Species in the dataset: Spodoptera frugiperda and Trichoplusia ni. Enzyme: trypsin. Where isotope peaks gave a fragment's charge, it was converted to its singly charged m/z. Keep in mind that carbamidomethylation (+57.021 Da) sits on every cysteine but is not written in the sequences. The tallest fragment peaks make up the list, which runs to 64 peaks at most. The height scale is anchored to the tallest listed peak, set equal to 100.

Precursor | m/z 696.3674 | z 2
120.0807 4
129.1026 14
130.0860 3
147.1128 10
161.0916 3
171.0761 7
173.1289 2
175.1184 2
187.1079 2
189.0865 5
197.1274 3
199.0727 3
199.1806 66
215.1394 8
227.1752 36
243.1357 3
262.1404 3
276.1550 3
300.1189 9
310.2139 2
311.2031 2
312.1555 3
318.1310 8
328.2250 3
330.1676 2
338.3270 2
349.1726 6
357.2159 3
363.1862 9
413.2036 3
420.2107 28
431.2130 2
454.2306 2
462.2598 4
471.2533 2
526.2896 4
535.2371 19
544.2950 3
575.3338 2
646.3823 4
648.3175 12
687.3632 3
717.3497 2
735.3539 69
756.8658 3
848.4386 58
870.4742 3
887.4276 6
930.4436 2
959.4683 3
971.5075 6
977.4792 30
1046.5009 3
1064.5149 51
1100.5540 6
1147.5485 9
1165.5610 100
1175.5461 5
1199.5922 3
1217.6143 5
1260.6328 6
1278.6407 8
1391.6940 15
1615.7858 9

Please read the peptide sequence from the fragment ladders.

Precursor neutral mass is 1390.720 Da (m/z 696.3674, charge state 2+).

y ladder as read from the C-terminus, with water plus a proton (19.018) as the base:
y1 147.1128: +128.0950 = K
y2 276.1550: +129.0422 = E
y3 363.1862: +87.0312 = S
y4 420.2107: +57.0245 = G
y5 535.2371: +115.0264 = D
y6 648.3175: +113.0804 = L/I
y7 735.3539: +87.0364 = S
y8 848.4386: +113.0847 = L/I
y9 977.4792: +129.0406 = E
y10 1064.5149: +87.0357 = S
y11 1165.5610: +101.0461 = T
y12 1278.6407: +113.0797 = L/I
Whole peptide (MH+) minus the last y ion: 113.09 = L/I

b ladder (N-terminus first), start = proton (1.007):
b2 227.1752: +226.1679 = possibly L/I + L/I
b3 328.2250: +101.0498 = T
b5 544.2950: +216.0700 = possibly D + T, or E + S

The spectrum is assigned to LLTSEISLDGSEK, calculated mass 1390.719 Da. Telling L from I takes more than these masses.

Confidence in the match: confident
Peak labels: 147.1128 = y1, 276.1550 = y2, 363.1862 = y3, 420.2107 = y4, 535.2371 = y5, 648.3175 = y6, 735.3539 = y7, 848.4386 = y8, 977.4792 = y9, 1064.5149 = y10, 1165.5610 = y11, 1278.6407 = y12, 227.1752 = b2, 328.2250 = b3, 544.2950 = b5, 129.1026 = y1-H2O, 130.0860 = y1-NH3, 717.3497 = y7-H2O, 959.4683 = y9-H2O, 1046.5009 = y10-H2O, 1147.5485 = y11-H2O, 1260.6328 = y12-H2O, 310.2139 = b3-H2O, 526.2896 = b5-H2O, 199.1806 = a2, 687.3632 = parent-H2O²⁺, 161.0916 = int TS-CO, 171.0761 = int TS-H2O, 189.0865 = int TS, 197.1274 = int LT-H2O, 215.1394 = int LT, 243.1357 = int EI, 300.1189 = int TSE-H2O, 312.1555 = int SEI-H2O, 318.1310 = int TSE, 330.1676 = int SEI, 431.2130 = int LTSE